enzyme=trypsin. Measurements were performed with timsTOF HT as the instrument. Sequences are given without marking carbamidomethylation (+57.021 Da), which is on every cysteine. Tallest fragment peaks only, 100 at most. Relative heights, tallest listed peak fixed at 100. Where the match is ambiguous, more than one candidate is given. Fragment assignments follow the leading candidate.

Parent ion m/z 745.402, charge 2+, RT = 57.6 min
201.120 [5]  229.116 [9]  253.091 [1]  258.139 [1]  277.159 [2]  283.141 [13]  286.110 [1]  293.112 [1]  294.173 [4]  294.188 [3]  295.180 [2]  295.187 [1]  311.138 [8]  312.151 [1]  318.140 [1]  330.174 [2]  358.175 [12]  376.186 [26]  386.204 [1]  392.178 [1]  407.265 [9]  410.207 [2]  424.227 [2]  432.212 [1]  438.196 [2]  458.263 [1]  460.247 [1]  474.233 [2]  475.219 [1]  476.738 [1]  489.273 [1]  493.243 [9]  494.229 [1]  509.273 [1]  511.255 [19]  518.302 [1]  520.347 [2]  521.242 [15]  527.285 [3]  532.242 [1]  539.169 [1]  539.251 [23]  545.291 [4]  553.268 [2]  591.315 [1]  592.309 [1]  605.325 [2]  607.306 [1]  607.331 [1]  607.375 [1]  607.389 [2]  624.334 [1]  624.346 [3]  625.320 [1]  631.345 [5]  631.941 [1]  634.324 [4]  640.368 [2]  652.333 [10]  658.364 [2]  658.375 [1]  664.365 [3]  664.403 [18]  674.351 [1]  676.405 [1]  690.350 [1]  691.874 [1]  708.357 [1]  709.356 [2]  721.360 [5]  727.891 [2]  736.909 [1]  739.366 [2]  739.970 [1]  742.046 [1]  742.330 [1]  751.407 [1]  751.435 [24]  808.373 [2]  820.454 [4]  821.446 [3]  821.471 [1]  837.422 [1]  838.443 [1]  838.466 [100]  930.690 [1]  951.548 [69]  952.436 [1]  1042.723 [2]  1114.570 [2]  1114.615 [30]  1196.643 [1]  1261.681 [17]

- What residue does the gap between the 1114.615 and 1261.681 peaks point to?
  The gap amounts to 147.066; the matching residue is phenylalanine (F) at residue mass 147.068.

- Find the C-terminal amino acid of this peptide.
  Lysine, symbol K.

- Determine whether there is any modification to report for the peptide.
  No, nothing to report.

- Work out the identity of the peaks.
  407.265 -> y3; 520.347 -> y4; 664.403 -> y6; 751.435 -> y7; 838.466 -> y8; 951.548 -> y9; 1114.615 -> y10; 1261.681 -> y11; 631.345 -> y11++; 229.116 -> b2; 376.186 -> b3; 539.251 -> b4; 652.333 -> b5; 739.366 -> b6; 820.454 -> y8-H2O; 821.446 -> y8-NH3; 358.175 -> b3-H2O; 521.242 -> b4-H2O; 634.324 -> b5-H2O; 721.360 -> b6-H2O; 952.436 -> b9-H2O; 511.255 -> a4; 311.138 -> int. FY; 410.207 -> int. VFY

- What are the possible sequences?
  EVFYISSGSILFK - very high, 99%

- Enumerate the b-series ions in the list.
  b2, b3, b4, b5 and b6.

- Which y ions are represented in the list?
  y3, y4, y6, y7, y8, y9, y10 and y11.

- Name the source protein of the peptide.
  Uncharacterized protein (NEF87_000420, A0ABY6HL61), residues 72 to 84.